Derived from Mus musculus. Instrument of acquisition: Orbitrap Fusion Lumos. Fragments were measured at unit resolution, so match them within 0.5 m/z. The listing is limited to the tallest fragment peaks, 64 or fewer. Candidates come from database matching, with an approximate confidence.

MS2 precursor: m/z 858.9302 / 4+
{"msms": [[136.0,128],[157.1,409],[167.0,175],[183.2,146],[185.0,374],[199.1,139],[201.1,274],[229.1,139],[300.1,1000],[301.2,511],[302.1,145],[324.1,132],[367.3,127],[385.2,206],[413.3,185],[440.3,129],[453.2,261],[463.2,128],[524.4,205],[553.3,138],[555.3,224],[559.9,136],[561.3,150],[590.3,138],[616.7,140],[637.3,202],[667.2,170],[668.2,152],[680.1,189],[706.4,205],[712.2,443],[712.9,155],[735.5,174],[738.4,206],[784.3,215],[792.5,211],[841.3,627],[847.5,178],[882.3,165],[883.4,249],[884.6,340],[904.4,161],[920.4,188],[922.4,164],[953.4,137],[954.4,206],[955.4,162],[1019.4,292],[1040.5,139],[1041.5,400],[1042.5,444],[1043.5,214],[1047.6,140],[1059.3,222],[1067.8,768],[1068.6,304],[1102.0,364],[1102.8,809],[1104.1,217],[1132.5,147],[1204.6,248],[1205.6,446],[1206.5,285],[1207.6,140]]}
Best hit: TPSPPEEPSPLPS[Phospho]PTASPNHTLAPASPAPVRPR (weak, 55%); alternatively TPSPPEEPSPLPSPT[Phospho]ASPNHTLAPASPAPVRPR (very weak, 30%); alternatively TPSPPEEPSPLPSPTAS[Phospho]PNHTLAPASPAPVRPR (very weak, 15%)
Neutral mass: 3431.692 Da
Peak labels under the best match:
- 792.5: y7
- 440.3: y8^2
- 1047.6: y10
- 524.4: y10^2
- 559.9: y11^2
- 841.3: y16^2
- 561.3: y16^3
- 884.6: y17^2
- 590.3: y17^3
- 920.4: y18^2
- 1102.8: y21^2
- 199.1: b2
- 738.4: b7
- 922.4: b9
- 1132.5: b11
- 157.1: y1-H2O
- 904.4: b9-H2O
- 784.3: b16-H3PO4^2
- 1019.4: b10 or y20^2